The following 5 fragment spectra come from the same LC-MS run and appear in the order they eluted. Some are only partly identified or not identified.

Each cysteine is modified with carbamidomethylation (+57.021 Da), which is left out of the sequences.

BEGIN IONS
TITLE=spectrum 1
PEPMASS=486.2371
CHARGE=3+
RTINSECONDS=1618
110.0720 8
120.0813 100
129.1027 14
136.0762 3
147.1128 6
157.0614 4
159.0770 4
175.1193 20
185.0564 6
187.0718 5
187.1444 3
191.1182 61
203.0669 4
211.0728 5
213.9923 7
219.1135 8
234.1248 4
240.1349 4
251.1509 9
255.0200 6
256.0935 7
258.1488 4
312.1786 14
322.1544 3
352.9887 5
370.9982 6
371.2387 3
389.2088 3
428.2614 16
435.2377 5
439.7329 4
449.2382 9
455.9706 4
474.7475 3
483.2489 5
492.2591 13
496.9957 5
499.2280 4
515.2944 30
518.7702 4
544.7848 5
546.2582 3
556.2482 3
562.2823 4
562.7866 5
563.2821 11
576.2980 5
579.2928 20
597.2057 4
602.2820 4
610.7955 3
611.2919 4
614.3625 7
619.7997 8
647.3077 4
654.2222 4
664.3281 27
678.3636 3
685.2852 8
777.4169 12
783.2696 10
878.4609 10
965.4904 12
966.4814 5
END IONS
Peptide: AFN[+0.9840]SASTLTNHHR
Reliability: near certain
Chemical formula: C61H93N21O21
Residues the ladder does not order: A1-F2
Marked peaks: 120.0813 [imm(F)]; 191.1182 [a2]; 664.3281 [y5]; 175.1193 [y1]; 312.1786 [y2]; 777.4169 [y6]; 965.4904 [y8]; 563.2821 [y4]; 878.4609 [y7]; 449.2382 [y3]; 219.1135 [b2]; 110.0720 [imm(H)]; 619.7997 [y11^2]; 185.0564 [internal N[+0.9840]S-H2O]; 562.7866 [y10^2 M+1]; 483.2489 [y8^2]; 562.2823 [y10^2]; 611.2919 [y11-NH3^2]; 159.0770 [internal SA]; 647.3077 [y5-NH3]; 439.7329 [y7^2]; 518.7702 [y9^2]; 203.0669 [internal N[+0.9840]S]; 389.2088 [y6^2]; 610.7955 [y11-H2O^2]; 546.2582 [y4-NH3]

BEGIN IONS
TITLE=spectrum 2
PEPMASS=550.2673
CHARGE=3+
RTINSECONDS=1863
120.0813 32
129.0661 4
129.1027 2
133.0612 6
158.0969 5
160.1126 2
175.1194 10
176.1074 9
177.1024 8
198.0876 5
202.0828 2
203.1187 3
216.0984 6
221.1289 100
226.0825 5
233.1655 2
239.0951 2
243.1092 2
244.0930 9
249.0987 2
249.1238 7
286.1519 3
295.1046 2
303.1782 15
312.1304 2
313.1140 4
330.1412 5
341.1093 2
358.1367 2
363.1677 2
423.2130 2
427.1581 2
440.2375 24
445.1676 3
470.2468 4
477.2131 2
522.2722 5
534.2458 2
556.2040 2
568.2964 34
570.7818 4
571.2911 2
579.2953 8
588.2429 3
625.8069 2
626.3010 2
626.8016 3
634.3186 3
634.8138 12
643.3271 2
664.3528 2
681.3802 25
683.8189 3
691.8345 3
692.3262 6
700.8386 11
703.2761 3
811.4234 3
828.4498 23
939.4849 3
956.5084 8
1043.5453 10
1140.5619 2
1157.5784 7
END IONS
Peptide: TFN[+0.9840]QNSQFIQHQR
Reliability: toss-up
Runners-up: TFNQ[+0.9840]NSQFIQHQR, toss-up
The site of the modification is ambiguous.
Marked peaks (first sequence): 221.1289 [a2]; 568.2964 [y4]; 120.0813 [imm(F)]; 681.3802 [y5]; 440.2375 [y3]; 828.4498 [y6]; 303.1782 [y2]; 634.8138 [y10-NH3^2]; 700.8386 [y11^2]; 175.1194 [y1]; 1043.5453 [y8]; 244.0930 [internal N[+0.9840]Q]; 579.2953 [y9^2]; 956.5084 [y7]; 249.1238 [b2]; 1157.5784 [y9]; 692.3262 [y11-NH3^2]; 216.0984 [internal SQ]; 522.2722 [y8^2]; 330.1412 [internal QNS]; 198.0876 [internal SQ-H2O]; 570.7818 [y9-NH3^2]; 470.2468 [y7-NH3^2]; 811.4234 [y6-NH3]; 634.3186 [y10-H2O^2]; 691.8345 [y11-H2O^2]; 445.1676 [internal N[+0.9840]QNS]; 286.1519 [y2-NH3]; 939.4849 [y7-NH3]; 588.2429 [b5-H2O]; 643.3271 [y10^2]; 312.1304 [internal QNS-H2O]; 358.1367 [internal N[+0.9840]QN]; 477.2131 [internal NSQF]; 1140.5619 [y9-NH3]; 363.1677 [internal SQF]; 423.2130 [y3-NH3]; 664.3528 [y5-NH3]; 202.0828 [internal NS]; 243.1092 [internal QN]

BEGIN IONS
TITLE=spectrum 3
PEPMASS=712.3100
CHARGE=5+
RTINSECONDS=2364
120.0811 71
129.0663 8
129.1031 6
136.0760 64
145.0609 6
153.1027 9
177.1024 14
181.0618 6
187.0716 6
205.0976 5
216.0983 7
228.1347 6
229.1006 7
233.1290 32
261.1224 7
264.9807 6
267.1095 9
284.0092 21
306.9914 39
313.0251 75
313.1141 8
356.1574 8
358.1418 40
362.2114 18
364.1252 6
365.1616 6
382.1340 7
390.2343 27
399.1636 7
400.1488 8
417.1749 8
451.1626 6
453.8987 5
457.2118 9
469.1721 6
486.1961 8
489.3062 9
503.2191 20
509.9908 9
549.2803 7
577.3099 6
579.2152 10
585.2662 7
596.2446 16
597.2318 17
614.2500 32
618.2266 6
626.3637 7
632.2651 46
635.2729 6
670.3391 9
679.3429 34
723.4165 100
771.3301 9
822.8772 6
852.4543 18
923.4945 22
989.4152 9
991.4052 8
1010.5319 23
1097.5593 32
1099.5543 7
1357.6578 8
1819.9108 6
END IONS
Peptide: QGSGSSQPMEVQEGYGFGSGDDPYSSAEPHVSGVK
Reliability: very likely
Chemical formula: C150H221N41O58S
Residues the ladder does not order: Q1-S5, S6-Q7, P8-E10, V11-S19, G20-D22, P23-Y24, S32-K35
Marked peaks: 723.4165 [y7]; 120.0811 [imm(F)]; 136.0760 [imm(Y)]; 632.2651 [b7]; 358.1418 [internal PME]; 679.3429 [y13^2]; 614.2500 [b7-H2O]; 1097.5593 [y11]; 233.1290 [internal PY-CO]; 390.2343 [y4]; 1010.5319 [y10]; 923.4945 [y9]; 362.2114 [y7^2]; 852.4543 [y8]; 177.1024 [internal GF-CO]; 989.4152 [b10]; 489.3062 [y5]; 457.2118 [internal PMEV]; 670.3391 [y13-H2O^2]; 417.1749 [b5]; 1357.6578 [y13]; 400.1488 [b5-NH3]; 486.1961 [b6-H2O]; 313.1141 [b4-NH3]; 229.1006 [internal PM]; 399.1636 [b5-H2O]; 261.1224 [internal PY]; 626.3637 [y6]; 549.2803 [y11^2]; 216.0983 [internal SQ]; 187.0716 [internal EG]; 822.8772 [y16^2]; 145.0609 [internal GS]; 635.2729 [internal PYSSAE]; 228.1347 [internal VQ]; 577.3099 [internal PHVSGV]; 129.1031 [y1-H2O]; 205.0976 [internal GF]

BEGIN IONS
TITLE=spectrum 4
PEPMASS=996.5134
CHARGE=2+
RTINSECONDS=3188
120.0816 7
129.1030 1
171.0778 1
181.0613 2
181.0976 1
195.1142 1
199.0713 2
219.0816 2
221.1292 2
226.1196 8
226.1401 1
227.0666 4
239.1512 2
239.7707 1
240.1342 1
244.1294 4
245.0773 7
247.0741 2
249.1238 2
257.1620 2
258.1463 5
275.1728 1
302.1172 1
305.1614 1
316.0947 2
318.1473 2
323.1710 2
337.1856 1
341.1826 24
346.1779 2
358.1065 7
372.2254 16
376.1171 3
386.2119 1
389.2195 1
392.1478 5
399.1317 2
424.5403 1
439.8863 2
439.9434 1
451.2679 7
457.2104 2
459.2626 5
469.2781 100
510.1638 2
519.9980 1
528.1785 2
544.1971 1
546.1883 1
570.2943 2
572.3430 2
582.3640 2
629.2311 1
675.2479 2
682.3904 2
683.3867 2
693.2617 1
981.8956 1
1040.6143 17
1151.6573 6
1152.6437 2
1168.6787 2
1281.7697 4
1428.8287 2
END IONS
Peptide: EDMSTFIQPTFLIPPQK
Reliability: near certain
Chemical formula: C92H142N20O27S
Residues the ladder does not order: E1-D2, S4-T5, P9-L12, Q16-K17
Marked peaks: 469.2781 [y4]; 1040.6143 [y9]; 372.2254 [y3]; 226.1196 [internal QP]; 358.1065 [b3-H2O]; 451.2679 [y4-H2O]; 120.0816 [imm(F)]; 245.0773 [b2]; 1151.6573 [y10-NH3]; 258.1463 [y2-NH3]; 459.2626 [internal PTFL]; 227.0666 [b2-H2O]; 1281.7697 [y11]; 376.1171 [b3]; 1168.6787 [y10]; 221.1292 [internal TF-CO]; 582.3640 [y5]; 257.1620 [y2-H2O]; 249.1238 [internal TF]; 572.3430 [internal PTFLI]; 323.1710 [internal PPQ]; 219.0816 [internal MS]; 1428.8287 [y12]; 247.0741 [internal DM]; 346.1779 [internal PTF]; 389.2195 [internal FIQ]; 546.1883 [b5-H2O]; 693.2617 [b6-H2O]; 129.1030 [y1-H2O]; 275.1728 [y2]; 195.1142 [internal PP]

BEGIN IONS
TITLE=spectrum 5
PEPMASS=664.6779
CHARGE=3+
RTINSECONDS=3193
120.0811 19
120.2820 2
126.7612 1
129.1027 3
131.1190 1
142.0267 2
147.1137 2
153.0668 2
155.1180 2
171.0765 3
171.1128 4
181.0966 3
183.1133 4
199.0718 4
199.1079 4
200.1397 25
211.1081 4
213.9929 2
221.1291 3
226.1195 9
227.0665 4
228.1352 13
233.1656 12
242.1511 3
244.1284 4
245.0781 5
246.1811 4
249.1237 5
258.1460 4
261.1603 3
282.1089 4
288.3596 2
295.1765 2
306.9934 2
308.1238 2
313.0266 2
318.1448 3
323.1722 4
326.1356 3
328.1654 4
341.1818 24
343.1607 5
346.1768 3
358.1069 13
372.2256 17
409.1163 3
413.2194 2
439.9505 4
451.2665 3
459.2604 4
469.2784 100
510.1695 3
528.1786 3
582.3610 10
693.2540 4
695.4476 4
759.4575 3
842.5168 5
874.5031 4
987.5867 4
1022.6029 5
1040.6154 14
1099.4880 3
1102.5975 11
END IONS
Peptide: EDMSTFIQPTFLIPPQK
Reliability: near certain
Chemical formula: C92H142N20O27S
Residues the ladder does not order: E1-D2, M3-Q8, P9-T10, P15-Q16
Marked peaks: 469.2784 [y4]; 120.0811 [imm(F)]; 372.2256 [y3]; 1040.6154 [y9]; 358.1069 [b3-H2O]; 233.1656 [internal FI-CO]; 582.3610 [y5]; 226.1195 [internal QP]; 245.0781 [b2]; 249.1237 [internal TF]; 842.5168 [y7]; 1022.6029 [y9-H2O]; 171.1128 [internal PT-CO]; 227.0665 [b2-H2O]; 199.1079 [internal PT]; 328.1654 [internal PTF-H2O]; 459.2604 [internal PTFL]; 258.1460 [y2-NH3]; 323.1722 [internal PPQ]; 693.2540 [b6-H2O]; 695.4476 [y6]; 221.1291 [internal TF-CO]; 181.0966 [internal PT-H2O]; 261.1603 [internal FI]; 451.2665 [y4-H2O]; 242.1511 [internal IQ]; 346.1768 [internal PTF]; 129.1027 [y1-H2O]; 147.1137 [y1]

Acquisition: The origin of the sample is Homo sapiens. Digestion: trypsin. The fragments were produced by HCD.